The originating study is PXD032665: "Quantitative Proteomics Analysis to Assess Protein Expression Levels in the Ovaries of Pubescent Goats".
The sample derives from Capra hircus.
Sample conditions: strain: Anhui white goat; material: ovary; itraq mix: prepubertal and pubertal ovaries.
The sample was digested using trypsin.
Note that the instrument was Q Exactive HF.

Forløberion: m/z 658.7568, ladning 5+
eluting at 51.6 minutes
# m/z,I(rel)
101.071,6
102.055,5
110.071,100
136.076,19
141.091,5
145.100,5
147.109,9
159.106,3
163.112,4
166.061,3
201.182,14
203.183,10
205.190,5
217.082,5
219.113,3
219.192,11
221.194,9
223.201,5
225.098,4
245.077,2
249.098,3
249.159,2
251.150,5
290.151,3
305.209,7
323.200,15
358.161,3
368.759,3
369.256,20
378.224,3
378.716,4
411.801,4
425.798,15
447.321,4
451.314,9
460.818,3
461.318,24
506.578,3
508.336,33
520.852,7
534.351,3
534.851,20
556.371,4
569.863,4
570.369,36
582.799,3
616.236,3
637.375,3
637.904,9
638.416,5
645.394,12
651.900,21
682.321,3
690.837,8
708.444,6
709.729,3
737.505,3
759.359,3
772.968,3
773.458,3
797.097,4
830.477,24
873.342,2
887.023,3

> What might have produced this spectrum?
(itraq8)-K(itraq8)LAFAYLEDLHSEFDEQHGK(itraq8)
Match confidence: 0.99

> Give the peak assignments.
  101.07 immonium Q
  102.06 immonium E
  110.07 immonium H
  136.08 immonium Y
  217.08 int. SE
  219.11 int. AF
  225.10 int. HS
  245.08 int. ED
  251.15 int. LH
  305.21 cleaved tag
  323.20 y3++
  358.16 int. LED
  369.26 b1++
  378.72 y4-NH3++
  425.80 b2++
  451.31 y1+
  461.32 b3++
  506.58 y10+++
  508.34 y2+
  534.85 b4++
  570.37 b5++
  582.80 y7++
  637.38 b11+++
  645.39 y3+
  651.90 b6++
  682.32 y9-NH3++
  690.84 y9++
  708.44 b7++
  737.51 b1+
  759.36 y10++
  772.97 b8++
  773.46 y4+
  830.48 b9++
  887.02 b10++

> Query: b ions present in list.
b1, b2, b3, b4, b5, b6, b7, b8, b9, b10 and b11.